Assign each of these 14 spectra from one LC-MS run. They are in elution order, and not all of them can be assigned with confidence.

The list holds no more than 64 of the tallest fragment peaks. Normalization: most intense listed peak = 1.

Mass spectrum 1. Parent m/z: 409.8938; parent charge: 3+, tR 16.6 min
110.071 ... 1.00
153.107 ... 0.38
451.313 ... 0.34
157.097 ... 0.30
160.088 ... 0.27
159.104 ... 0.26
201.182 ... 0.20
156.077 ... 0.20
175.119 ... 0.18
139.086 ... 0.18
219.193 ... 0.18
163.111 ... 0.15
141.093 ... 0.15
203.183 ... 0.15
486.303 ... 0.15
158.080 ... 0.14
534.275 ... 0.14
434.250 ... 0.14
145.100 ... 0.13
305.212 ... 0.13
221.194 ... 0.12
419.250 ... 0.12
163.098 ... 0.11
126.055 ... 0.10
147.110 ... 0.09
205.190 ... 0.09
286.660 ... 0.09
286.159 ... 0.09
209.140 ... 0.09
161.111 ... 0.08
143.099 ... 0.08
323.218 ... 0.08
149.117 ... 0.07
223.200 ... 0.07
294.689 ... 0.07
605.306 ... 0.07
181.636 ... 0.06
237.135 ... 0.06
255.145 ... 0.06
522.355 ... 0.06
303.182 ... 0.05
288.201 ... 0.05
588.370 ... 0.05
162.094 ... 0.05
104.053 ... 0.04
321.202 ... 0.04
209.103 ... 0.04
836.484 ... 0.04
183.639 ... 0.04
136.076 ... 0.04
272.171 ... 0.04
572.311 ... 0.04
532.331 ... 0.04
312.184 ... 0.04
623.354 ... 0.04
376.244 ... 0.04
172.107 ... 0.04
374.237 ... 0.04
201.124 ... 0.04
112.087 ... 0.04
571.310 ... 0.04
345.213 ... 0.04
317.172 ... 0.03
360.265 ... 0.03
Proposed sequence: (+304.21)-NDAHTLPR
Certainty: likely, 75%
Competing matches: anything else (unlikely, 25%)
Peak annotations:
Imm-H	110.071
Imm-R-NH3	112.087
y1+	175.119
y2-NH3+	255.145
y2+	272.171
y5-H2O++	303.182
whole tag	305.212
y5++	312.184
b1+	419.250
y4+	486.303
b2+	534.275
y5+	623.354

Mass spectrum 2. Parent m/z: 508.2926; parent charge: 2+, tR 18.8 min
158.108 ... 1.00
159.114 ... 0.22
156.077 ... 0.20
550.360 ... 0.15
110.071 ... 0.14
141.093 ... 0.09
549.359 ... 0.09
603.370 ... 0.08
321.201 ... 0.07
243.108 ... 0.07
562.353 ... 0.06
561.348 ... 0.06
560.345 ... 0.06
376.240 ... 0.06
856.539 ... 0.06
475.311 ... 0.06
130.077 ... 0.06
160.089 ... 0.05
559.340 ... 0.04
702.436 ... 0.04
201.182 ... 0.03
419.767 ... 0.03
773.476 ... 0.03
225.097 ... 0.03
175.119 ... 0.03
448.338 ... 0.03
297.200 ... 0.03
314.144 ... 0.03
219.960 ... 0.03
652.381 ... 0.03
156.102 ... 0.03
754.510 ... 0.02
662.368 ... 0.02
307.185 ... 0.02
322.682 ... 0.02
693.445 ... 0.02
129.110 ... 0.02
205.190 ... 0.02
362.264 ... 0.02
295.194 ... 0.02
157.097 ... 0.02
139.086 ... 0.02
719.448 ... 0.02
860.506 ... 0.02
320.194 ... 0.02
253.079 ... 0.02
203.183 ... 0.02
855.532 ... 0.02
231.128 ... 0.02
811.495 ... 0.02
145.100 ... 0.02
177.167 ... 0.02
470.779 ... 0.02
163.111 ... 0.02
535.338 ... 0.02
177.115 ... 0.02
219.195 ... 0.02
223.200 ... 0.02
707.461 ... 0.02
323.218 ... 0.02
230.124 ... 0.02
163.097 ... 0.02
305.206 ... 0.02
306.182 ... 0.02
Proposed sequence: (+304.21)-AVQVASH
Certainty: confident, 98%
Cleavage: one end was not made by the enzyme
Peak annotations:
Imm-H	110.071
y1+	156.077
y2-H2O+	225.097
y2+	243.108
y3+	314.144
b1+	376.240
b2+	475.311
b3+	603.370
b4+	702.436
b5+	773.476
b6+	860.506

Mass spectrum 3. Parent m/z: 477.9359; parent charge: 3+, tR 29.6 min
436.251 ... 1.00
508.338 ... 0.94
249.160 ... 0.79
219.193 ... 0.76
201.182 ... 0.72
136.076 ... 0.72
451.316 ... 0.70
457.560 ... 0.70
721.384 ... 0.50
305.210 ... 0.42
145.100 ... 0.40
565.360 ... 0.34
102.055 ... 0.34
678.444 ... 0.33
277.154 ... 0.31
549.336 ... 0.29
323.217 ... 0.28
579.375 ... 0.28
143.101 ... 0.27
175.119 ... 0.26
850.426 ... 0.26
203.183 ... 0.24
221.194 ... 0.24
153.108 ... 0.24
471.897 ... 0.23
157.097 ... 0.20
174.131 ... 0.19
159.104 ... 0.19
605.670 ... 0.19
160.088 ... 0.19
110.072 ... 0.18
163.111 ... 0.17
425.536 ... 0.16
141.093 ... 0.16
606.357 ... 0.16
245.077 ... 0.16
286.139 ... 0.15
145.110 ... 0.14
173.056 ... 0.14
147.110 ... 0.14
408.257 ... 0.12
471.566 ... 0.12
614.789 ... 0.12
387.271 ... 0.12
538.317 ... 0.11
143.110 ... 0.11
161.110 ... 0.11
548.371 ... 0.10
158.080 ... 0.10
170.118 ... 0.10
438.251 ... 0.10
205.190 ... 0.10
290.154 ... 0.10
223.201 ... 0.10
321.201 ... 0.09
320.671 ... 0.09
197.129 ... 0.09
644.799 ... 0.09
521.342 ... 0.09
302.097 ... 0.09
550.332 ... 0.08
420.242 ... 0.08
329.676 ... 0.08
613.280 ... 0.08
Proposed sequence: (+304.21)-MLGDEAGK(+304.21) with an M+3 precursor
Certainty: confident, 99%
Peak annotations:
Imm-E	102.055
int. LGD	286.139
int. GDE	302.097
whole tag	305.210
a1+	408.257
b1+	436.251
y1+	451.316
y2+	508.338
a2+	521.342
b2+	549.336
y3+	579.375
b3+	606.357
b4+	721.384
b5+	850.426

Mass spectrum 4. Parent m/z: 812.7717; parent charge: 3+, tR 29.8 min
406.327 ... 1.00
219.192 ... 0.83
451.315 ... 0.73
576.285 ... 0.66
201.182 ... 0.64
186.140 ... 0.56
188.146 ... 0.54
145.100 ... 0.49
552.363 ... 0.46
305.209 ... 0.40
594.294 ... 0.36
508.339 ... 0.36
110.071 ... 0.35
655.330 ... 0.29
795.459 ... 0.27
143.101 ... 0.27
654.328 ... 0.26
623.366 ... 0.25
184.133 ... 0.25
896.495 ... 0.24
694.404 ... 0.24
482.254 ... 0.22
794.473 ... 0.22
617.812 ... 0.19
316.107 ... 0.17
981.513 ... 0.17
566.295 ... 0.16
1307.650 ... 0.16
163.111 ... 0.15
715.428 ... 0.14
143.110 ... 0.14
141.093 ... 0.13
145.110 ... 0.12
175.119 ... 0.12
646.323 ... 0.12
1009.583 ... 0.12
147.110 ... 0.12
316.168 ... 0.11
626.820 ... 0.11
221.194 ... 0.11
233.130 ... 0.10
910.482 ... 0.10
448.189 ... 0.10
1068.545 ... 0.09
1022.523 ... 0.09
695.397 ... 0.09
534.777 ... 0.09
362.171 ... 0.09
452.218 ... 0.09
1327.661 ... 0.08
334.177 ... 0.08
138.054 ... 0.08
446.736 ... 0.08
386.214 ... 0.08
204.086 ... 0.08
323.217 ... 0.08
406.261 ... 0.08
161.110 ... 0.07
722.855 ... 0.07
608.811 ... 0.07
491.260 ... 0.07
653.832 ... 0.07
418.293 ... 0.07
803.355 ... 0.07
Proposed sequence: (+304.21)-TTTSGGTASTTGVLTTADGK(+304.21) with an M+1 precursor
Certainty: confident, 99%
Peak annotations:
b1+	406.261
y1+	451.315
y2+	508.339
y3+	623.366
y4+	694.404
y5+	795.459
y6+	896.495
b7+	910.482
b8+	981.513
y7+	1009.583
b9+	1068.545
b12+	1327.661

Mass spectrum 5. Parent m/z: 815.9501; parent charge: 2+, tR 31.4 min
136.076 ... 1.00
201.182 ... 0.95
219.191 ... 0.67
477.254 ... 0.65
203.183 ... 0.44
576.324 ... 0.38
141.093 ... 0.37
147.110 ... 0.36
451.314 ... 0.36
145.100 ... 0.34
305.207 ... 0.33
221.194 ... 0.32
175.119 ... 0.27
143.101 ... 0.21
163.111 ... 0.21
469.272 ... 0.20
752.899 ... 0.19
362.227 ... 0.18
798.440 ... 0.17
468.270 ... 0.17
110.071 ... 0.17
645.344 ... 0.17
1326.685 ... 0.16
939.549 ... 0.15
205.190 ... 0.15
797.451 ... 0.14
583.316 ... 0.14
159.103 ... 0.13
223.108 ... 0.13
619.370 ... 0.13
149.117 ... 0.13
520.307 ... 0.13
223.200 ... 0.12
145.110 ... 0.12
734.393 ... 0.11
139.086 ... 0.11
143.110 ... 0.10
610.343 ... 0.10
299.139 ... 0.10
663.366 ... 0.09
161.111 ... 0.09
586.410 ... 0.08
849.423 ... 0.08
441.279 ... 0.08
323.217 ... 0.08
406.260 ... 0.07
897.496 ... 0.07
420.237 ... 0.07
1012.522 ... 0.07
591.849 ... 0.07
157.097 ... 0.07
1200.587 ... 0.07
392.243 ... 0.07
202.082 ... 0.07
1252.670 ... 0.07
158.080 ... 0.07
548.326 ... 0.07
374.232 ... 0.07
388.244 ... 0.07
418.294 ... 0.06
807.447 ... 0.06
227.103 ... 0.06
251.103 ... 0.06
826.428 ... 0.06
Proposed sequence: (+304.21)-SQVN(+0.98)DIMSK(+304.21)
Certainty: likely, 80%
Competing matches: anything else (unlikely, 20%)
Peak annotations:
b1+	392.243
y1+	451.314
b2+	520.307
b3+	619.370
b4+	734.393
b5+	849.423
y5+	897.496
y6+	1012.522

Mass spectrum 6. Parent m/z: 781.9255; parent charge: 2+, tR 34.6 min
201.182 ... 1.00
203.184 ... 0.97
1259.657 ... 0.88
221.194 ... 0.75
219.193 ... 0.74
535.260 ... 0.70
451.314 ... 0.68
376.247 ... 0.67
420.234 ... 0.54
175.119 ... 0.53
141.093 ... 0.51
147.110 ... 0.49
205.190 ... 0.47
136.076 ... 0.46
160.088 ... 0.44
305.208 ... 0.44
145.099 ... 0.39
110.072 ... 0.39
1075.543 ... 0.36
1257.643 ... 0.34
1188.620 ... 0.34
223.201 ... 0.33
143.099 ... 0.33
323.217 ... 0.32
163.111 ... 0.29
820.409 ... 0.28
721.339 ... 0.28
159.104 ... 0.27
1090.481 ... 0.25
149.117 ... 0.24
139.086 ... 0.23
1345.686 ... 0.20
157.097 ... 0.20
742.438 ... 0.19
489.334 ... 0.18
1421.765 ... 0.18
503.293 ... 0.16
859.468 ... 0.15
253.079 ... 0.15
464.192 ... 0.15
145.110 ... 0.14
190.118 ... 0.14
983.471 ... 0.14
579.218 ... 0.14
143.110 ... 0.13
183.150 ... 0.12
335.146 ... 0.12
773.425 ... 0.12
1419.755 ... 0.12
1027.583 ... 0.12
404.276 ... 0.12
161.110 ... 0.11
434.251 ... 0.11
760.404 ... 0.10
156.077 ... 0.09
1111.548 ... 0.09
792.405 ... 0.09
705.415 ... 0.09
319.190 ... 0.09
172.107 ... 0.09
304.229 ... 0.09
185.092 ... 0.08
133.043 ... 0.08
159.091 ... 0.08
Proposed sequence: (+304.21)-DDWVYQK(+304.21) with an M+1 precursor
Certainty: probable, 95%
Peak annotations:
Imm-Y	136.076
Imm-W	159.091
whole tag	305.208
b1+	420.234
y1+	451.314
b2+	535.260
b3+	721.339
y3+	742.438
b4+	820.409
b5+	983.471
y5+	1027.583

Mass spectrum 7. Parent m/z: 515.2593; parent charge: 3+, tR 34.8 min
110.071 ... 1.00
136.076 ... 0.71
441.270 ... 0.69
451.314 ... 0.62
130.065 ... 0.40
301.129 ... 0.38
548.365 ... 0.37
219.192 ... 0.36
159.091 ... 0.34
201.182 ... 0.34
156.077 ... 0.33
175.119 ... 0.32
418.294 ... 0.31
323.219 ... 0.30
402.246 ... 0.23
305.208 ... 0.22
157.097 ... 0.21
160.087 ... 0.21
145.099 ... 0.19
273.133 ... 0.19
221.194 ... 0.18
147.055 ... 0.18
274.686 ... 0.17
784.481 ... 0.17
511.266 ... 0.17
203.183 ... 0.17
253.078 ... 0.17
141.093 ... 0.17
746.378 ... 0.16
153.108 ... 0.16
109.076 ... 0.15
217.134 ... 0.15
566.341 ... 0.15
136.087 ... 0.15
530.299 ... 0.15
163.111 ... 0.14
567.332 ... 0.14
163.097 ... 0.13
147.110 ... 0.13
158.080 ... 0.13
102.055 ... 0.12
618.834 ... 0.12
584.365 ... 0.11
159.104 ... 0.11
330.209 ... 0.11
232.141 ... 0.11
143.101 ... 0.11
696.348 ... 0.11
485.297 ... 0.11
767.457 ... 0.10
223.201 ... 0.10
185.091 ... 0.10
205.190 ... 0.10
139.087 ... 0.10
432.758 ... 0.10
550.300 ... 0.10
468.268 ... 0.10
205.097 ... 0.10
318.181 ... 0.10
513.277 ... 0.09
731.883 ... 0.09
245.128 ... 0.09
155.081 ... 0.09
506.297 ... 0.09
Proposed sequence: HYPIWTSEQGIGR
Certainty: confident, 99%
Peak annotations:
Imm-E	102.055
Imm-H	110.071
Imm-Y	136.076
Imm-W	159.091
y1+	175.119
y2+	232.141
a2+	273.133
b2+	301.129
y4+	402.246
b4+	511.266
y5-NH3+	513.277
y5+	530.299
y7+	746.378

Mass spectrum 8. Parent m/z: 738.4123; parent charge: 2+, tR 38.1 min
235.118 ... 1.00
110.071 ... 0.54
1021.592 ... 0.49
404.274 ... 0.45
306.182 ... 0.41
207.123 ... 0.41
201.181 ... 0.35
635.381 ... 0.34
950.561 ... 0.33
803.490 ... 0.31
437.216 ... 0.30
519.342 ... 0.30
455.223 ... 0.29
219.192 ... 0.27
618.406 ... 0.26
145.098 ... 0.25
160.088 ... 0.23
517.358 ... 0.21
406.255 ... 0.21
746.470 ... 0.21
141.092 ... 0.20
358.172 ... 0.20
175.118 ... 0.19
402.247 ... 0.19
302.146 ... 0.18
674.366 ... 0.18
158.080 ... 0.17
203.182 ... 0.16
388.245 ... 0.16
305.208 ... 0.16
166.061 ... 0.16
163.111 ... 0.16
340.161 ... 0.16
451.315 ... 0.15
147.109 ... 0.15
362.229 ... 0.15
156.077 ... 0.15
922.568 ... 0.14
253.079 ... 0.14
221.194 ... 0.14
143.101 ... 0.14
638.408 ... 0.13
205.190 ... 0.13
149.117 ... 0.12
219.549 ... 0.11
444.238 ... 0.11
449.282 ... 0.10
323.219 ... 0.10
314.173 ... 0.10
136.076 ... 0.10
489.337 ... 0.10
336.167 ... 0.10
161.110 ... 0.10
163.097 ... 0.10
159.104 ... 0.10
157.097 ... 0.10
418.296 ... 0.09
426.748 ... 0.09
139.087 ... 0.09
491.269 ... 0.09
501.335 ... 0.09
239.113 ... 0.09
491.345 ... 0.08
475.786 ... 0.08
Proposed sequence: (+304.21)-TIVQGFAPHTT
Certainty: confident, 99%
Cleavage: one end was not made by the enzyme
Peak annotations:
Imm-H	110.071
int. PHT	336.167
y3-H2O+	340.161
y3+	358.172
b1+	406.255
y4-H2O+	437.216
y4+	455.223
a2+	491.345
b2-H2O+	501.335
b2+	519.342
b3+	618.406
b4+	746.470
b5+	803.490
a6+	922.568
b6+	950.561
b7+	1021.592

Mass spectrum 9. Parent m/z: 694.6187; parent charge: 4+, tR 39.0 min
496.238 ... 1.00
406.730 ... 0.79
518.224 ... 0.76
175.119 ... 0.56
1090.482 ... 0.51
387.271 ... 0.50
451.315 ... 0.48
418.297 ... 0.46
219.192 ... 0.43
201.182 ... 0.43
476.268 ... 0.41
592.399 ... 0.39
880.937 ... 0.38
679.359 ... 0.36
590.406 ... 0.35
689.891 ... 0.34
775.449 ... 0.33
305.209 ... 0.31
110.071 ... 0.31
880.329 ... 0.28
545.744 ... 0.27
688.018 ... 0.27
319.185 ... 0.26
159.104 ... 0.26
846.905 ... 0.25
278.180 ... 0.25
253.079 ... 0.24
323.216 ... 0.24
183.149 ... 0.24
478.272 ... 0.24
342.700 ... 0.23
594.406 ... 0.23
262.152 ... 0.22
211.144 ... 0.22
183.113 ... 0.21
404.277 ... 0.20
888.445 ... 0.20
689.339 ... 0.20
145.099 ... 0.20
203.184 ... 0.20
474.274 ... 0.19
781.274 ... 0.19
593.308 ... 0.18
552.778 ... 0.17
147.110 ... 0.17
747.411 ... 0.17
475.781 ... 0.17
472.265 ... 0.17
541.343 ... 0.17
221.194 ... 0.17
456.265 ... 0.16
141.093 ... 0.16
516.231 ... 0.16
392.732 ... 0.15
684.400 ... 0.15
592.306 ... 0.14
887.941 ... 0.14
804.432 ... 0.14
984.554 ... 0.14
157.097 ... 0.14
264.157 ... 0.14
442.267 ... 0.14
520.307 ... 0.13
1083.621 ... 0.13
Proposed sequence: (+304.21)-IHEQVQENN(+0.98)SIIDDLDRK(+304.21)
Certainty: likely, 80%
Competing matches: (+304.21)-IHEQVQEN(+0.98)NSIIDDLDRK(+304.21) (unlikely, 15%)
The doubt is over which residue is modified.
Peak annotations (top candidate):
Imm-H	110.071
b2++	278.180
b3++	342.700
b4++	406.730
b1+	418.297
y1+	451.315
b5++	456.265
y5++	475.781
b3+	684.400
y9++	689.891
y10++	747.411
y11++	804.432

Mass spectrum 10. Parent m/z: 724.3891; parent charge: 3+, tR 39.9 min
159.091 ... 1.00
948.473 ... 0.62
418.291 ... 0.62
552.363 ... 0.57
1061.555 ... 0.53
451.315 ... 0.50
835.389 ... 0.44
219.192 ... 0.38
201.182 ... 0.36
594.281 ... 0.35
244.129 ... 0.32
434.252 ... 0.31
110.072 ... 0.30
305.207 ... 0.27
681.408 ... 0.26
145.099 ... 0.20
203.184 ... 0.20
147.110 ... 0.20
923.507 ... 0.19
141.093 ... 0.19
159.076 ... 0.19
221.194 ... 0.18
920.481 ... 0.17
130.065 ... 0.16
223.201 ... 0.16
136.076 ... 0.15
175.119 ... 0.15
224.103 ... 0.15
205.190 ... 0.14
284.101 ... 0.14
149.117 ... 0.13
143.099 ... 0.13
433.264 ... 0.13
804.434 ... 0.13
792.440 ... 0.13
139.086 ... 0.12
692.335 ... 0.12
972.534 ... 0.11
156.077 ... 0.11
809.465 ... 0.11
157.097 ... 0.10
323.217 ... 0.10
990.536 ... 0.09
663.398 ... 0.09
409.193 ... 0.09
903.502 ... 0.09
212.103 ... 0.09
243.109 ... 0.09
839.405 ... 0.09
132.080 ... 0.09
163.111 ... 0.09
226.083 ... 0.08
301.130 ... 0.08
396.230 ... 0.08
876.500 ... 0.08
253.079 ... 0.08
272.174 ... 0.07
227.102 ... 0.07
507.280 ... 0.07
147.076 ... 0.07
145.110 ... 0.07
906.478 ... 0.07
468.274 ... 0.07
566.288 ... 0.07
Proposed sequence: (+304.21)-EC(+57.02)PSGLLWNQETK(+304.21) with an M+1 precursor
Certainty: confident, 99%
Peak annotations:
Imm-W	159.091
int. NQ	243.109
int. WN	301.130
y4-H2O++	396.230
b1+	434.252
y1+	451.315
y2+	552.363
a2+	566.288
b2+	594.281
y3-H2O+	663.398
y3+	681.408
y4-NH3+	792.440
y4+	809.465
b5+	835.389
y5-NH3+	906.478
a6+	920.481
y5+	923.507
b6+	948.473
b7+	1061.555

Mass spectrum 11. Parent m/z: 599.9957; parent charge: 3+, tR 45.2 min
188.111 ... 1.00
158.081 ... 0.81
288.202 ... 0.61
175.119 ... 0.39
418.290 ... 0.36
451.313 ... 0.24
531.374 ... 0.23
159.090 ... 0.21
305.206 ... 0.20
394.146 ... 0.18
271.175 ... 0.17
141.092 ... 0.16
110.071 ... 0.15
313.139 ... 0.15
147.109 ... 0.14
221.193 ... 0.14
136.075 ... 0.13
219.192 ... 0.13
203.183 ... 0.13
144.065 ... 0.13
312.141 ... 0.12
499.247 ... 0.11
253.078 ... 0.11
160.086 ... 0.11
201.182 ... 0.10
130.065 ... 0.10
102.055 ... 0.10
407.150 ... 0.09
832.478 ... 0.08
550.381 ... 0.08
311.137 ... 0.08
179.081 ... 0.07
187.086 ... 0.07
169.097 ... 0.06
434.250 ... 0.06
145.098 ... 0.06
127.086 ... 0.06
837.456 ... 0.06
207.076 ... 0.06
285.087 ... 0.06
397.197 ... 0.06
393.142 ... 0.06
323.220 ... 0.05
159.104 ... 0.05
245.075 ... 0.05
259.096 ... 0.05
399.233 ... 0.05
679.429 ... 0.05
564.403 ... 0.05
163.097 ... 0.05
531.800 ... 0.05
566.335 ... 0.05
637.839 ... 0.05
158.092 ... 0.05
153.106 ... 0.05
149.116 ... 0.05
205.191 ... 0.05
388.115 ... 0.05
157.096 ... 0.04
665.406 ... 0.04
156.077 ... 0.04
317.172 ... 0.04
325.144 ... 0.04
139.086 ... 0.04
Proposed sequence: (+304.21)-ILWDEGDDK(+304.21)V
Certainty: likely, 80%
Competing matches: anything else (unlikely, 20%)
Peak annotations:
Imm-E	102.055
Imm-W	159.090
b1+	418.290
b2+	531.374
y2+	550.381
y3+	665.406
b4+	832.478
y5+	837.456

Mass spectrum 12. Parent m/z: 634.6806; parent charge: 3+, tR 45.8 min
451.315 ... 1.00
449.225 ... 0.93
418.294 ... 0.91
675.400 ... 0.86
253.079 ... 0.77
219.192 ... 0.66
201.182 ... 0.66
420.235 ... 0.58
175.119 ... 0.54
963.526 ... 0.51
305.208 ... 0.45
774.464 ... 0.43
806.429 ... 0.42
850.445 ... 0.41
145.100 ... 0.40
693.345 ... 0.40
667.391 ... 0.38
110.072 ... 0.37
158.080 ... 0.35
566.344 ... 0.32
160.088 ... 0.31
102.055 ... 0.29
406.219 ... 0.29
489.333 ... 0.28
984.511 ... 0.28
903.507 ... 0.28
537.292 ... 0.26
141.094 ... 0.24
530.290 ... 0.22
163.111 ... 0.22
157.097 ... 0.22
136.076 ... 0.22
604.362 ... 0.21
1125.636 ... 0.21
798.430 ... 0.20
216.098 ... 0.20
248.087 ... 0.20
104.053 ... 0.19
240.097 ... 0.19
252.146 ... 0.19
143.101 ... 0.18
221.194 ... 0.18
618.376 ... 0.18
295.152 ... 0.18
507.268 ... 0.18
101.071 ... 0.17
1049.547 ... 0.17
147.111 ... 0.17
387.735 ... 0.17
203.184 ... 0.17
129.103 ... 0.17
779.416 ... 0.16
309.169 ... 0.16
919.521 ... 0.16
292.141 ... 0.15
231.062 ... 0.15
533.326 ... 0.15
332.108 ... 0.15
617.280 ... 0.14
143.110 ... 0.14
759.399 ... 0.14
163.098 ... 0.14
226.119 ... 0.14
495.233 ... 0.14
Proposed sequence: (+304.21)-LAEGVEQAMTDK(+304.21) with an M+2 precursor
Certainty: probable, 95%
Peak annotations:
Imm-Q	101.071
Imm-E	102.055
Imm-M	104.053
b1+	418.294
y1+	451.315
b2+	489.333
y2+	566.344
b3+	618.376
y3+	667.391
b4+	675.400
b5+	774.464
y4+	798.430
b6+	903.507

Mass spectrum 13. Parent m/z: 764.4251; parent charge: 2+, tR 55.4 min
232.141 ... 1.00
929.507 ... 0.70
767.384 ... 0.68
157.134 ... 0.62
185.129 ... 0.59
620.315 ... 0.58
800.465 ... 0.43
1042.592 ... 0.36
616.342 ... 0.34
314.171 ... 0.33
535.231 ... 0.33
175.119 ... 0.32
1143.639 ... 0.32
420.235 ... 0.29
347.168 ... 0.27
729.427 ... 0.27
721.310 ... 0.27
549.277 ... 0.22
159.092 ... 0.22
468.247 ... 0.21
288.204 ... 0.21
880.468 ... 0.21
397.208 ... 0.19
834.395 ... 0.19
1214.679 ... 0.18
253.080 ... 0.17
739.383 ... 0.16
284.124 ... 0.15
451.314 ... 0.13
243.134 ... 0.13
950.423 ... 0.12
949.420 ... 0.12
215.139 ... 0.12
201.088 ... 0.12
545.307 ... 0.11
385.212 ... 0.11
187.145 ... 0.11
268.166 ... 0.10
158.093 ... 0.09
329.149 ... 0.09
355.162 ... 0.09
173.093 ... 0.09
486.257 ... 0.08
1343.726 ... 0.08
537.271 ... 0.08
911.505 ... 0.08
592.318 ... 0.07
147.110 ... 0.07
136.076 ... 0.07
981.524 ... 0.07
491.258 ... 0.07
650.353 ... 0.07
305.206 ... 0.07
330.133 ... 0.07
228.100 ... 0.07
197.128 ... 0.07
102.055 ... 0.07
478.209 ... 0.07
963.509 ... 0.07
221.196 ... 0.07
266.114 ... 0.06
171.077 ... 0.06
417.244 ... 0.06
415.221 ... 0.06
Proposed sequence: ALEATIEAIAQEIR
Certainty: confident, 99%
Peak annotations:
Imm-E	102.055
a2+	157.134
y1-NH3+	158.093
int. AT	173.093
y1+	175.119
b2+	185.129
int. TI-CO	187.145
int. TI-H2O	197.128
int. EA	201.088
int. TI	215.139
int. LE	243.134
y2+	288.204
b3+	314.171
int. AQE	329.149
b4+	385.212
int. LEAT	415.221
y3+	417.244
b5-H2O+	468.247
b5+	486.257
y4+	545.307
y5+	616.342
y6+	729.427
y7+	800.465
y8-H2O+	911.505
y8+	929.507
y9+	1042.592
y10+	1143.639
y11+	1214.679
y12+	1343.726

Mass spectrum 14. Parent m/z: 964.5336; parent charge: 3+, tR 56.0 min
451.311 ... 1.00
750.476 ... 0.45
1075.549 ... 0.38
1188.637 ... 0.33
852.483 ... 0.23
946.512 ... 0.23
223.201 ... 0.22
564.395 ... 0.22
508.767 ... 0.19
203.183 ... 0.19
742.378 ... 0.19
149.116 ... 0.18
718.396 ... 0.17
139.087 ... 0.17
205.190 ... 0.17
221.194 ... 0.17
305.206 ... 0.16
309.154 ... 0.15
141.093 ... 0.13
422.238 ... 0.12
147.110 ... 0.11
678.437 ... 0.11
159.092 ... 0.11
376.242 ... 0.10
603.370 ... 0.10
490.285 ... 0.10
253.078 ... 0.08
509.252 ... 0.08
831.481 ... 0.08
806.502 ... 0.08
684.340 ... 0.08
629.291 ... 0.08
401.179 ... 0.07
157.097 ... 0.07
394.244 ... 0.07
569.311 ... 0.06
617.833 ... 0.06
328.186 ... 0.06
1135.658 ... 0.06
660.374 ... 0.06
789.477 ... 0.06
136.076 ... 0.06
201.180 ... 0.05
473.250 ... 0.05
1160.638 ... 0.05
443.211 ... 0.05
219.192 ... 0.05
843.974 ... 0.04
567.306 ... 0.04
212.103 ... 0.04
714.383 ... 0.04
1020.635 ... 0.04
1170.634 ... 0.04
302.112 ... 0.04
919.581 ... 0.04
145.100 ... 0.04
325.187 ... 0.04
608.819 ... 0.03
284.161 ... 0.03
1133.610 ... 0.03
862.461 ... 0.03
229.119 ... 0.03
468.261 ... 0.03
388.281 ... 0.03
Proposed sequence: (+304.21)-ANIDLDELPPNLFDTLQNIK(+304.21)
Certainty: confident, 99%
Cleavage: one end was not made by the enzyme
Peak annotations:
int. PN	212.103
int. PPN	309.154
int. PNL	325.187
b1+	376.242
int. LPPN	422.238
y1+	451.311
b2+	490.285
y2+	564.395
b3+	603.370
y3+	678.437
b4+	718.396
y4-NH3+	789.477
y4+	806.502
b5+	831.481
y12-NH3++	843.974
y12++	852.483
y5+	919.581
b6+	946.512
y6+	1020.635
b7+	1075.549
y7+	1135.658
a8+	1160.638
b8-H2O+	1170.634
b8+	1188.637

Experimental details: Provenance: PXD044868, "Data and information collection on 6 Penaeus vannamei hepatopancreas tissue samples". This one is from Penaeus vannamei. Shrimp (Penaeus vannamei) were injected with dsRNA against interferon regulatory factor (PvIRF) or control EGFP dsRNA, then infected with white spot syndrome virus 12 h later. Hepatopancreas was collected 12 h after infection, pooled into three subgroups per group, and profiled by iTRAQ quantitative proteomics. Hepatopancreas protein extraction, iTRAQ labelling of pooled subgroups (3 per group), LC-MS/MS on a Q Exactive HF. The sample: material: hepatopancreas; treatment: white spot syndrome virus infection; time: 12 h post infection. Peptides were generated by digestion with trypsin. The instrument used was Q Exactive HF.